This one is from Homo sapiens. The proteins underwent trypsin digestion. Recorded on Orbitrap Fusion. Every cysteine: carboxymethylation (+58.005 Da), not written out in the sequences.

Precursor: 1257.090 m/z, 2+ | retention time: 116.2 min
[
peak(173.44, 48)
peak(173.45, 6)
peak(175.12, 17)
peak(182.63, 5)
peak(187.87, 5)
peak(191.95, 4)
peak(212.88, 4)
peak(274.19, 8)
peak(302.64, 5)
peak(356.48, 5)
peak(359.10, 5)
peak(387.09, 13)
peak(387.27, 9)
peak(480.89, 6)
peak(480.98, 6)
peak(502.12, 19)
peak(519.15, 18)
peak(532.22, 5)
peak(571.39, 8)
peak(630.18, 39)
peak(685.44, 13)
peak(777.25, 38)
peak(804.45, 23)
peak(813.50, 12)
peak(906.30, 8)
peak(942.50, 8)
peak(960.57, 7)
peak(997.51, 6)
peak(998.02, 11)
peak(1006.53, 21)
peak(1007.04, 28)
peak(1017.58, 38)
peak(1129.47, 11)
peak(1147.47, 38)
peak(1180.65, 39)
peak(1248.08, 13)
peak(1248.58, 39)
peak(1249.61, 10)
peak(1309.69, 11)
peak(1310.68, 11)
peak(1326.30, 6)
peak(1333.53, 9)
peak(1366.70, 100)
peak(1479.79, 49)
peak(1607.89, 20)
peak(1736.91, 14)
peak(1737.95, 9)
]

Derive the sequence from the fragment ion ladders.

From precursor m/z 1257.090 and charge 2+, the neutral mass comes to 2512.165 Da.

Stepping through the y ions from the C-terminus, beginning from water plus a proton (19.018):
y1 175.12: +156.10 = R
y2 274.19: +99.07 = V
y3 387.27: +113.08 = L/I
y5 571.39: +184.12 = a gap that could be A + L/I
y6 685.44: +114.05 = N
y7 813.50: +128.06 = Q
y8 960.57: +147.07 = F
y9 1017.58: +57.01 = G
y10 1180.65: +163.07 = Y
y11 1309.69: +129.04 = E
y12 1366.70: +57.01 = G
y13 1479.79: +113.09 = L/I
y14 1607.89: +128.10 = K
y15 1736.91: +129.02 = E
Beyond the last y ion, up to the whole peptide (MH+): 776.26 = a gap, left open

b ladder as read from the N-terminus, with a proton (1.007) as the base:
b? 387.09: +386.08 = a gap, left open
b? 502.12: +115.03 = D
b? 630.18: +128.06 = Q
b? 777.25: +147.07 = F
b? 906.30: +129.05 = E
b? 1147.47: +241.17 = a gap that could be K + L/I
b? 1333.53: +186.06 = a gap that could be W, or A + D, or E + G

So far the sequence reads <gap 386.08>DQFEKLGEYGFQN<gap 184.12>LVR, with masses in place of the unread parts. L is written for L/I.

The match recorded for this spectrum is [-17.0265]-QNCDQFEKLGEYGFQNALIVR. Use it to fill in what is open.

[-17.0265]-QNC[+58.0055] accounts for the 386.08 gap (calc. 386.090).
AL accounts for the 184.12 gap (calc. 184.121).
The peptide's calculated mass is 2512.169 Da.

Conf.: very strong, 99%
Peak labels: 175.12 is y1 +R | 274.19 is y2 +V | 387.27 is y3 +I | 571.39 is y5 +AL | 685.44 is y6 +N | 813.50 is y7 +Q | 960.57 is y8 +F | 1017.58 is y9 +G | 1180.65 is y10 +Y | 1309.69 is y11 +E | 1366.70 is y12 +G | 1479.79 is y13 +L | 1607.89 is y14 +K | 804.45 is y14²⁺ | 1736.91 is y15 +E | 942.50 is y16²⁺ +F | 1006.53 is y17²⁺ +Q | 387.09 is b3 +[-17.0265]-QNC | 502.12 is b4 +D | 630.18 is b5 +Q | 777.25 is b6 +F | 906.30 is b7 +E | 1147.47 is b9 +KL | 1333.53 is b11 +GE | 997.51 is y17-H2O²⁺ | 998.02 is y17-NH3²⁺ | 1129.47 is b9-H2O | 359.10 is a3 | 1248.08 is precursor-H2O²⁺ | 1248.58 is precursor-NH3²⁺ | 519.15 is int NCDQ | 1007.04 is y17²⁺ isotope